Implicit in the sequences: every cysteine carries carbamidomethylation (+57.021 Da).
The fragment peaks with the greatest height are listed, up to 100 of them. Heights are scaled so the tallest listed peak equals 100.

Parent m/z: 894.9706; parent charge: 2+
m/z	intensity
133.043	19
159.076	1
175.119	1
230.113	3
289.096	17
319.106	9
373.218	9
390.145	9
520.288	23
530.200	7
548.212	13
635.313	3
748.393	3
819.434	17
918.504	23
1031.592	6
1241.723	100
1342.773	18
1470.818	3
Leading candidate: SACQTPLIVALDFPTR
Reliability: 75%
Alternatives: SACQTPIIVALDFPTR (prob. 25%)
These differ only by I and L, which have the same mass.
Neutral mass: 1787.927 Da
Assigned peaks for the first candidate: imm(C(cam)) = 133.043, b2 = 159.076, y1 = 175.119, int. QT = 230.113, int. CQ = 289.096, b3 = 319.106, y3 = 373.218, int. CQT = 390.145, y4 = 520.288, b5-H2O = 530.200, b5 = 548.212, y5 = 635.313, y6 = 748.393, y7 = 819.434, y8 = 918.504, y9 = 1031.592, y11 = 1241.723, y12 = 1342.773, y13 = 1470.818

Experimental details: The sample was prepared from Pseudomonas putida KT2440. Conditions of this sample: strain: PaW85 (KT2440 isogenic); material: whole cells; genotype: truA deletion; medium: M9 glucose + casamino acids; time: mid-log phase. Protein digestion was performed with trypsin. Mass spectrometer used: LTQ Orbitrap XL.